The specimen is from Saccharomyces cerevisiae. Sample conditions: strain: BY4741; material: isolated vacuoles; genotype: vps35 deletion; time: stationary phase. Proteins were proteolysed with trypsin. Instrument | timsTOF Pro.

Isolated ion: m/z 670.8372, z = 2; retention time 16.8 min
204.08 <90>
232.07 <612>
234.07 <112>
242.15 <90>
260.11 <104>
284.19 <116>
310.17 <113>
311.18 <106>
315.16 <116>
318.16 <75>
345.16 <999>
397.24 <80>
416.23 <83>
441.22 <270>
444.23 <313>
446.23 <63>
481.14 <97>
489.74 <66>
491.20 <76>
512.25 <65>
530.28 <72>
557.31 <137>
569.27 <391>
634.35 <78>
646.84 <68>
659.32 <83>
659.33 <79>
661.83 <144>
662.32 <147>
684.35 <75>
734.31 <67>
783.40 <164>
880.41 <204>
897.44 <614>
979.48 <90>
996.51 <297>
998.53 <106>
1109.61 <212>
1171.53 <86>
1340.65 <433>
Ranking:
* C(+57.02)ALVNTIQMYK, near certain, 99%
Calculated mass: 1339.6628 Da; Mass error: -2.2 ppm; Explained intensity: 74%; Cleavages seen: 8 of 10; Source protein: Endoplasmic reticulum transmembrane helix translocase (SPF1, P39986); Protein positions: 983-993; Taxon: Saccharomyces cerevisiae; Order not fixed by the main ion series: C1-A2, Y10-K11
Fragment matches:
204.08 <90> = a2
232.07 <612> = b2
234.07 <112> = unassigned
242.15 <90> = internal IQ
260.11 <104> = unassigned
284.19 <116> = unassigned
310.17 <113> = y2
311.18 <106> = unassigned
315.16 <116> = unassigned
318.16 <75> = unassigned
345.16 <999> = b3
397.24 <80> = unassigned
416.23 <83> = a4
441.22 <270> = y3
444.23 <313> = b4
446.23 <63> = unassigned
481.14 <97> = unassigned
489.74 <66> = unassigned
491.20 <76> = unassigned
512.25 <65> = unassigned
530.28 <72> = unassigned
557.31 <137> = unassigned
569.27 <391> = y4
634.35 <78> = unassigned
646.84 <68> = unassigned
659.32 <83> = b6
659.33 <79> = unassigned
661.83 <144> = prec-H2O^2+
662.32 <147> = prec-NH3^2+
684.35 <75> = unassigned
734.31 <67> = unassigned
783.40 <164> = y6
880.41 <204> = y7-NH3
897.44 <614> = y7
979.48 <90> = y8-NH3
996.51 <297> = y8
998.53 <106> = unassigned
1109.61 <212> = y9
1171.53 <86> = unassigned
1340.65 <433> = prec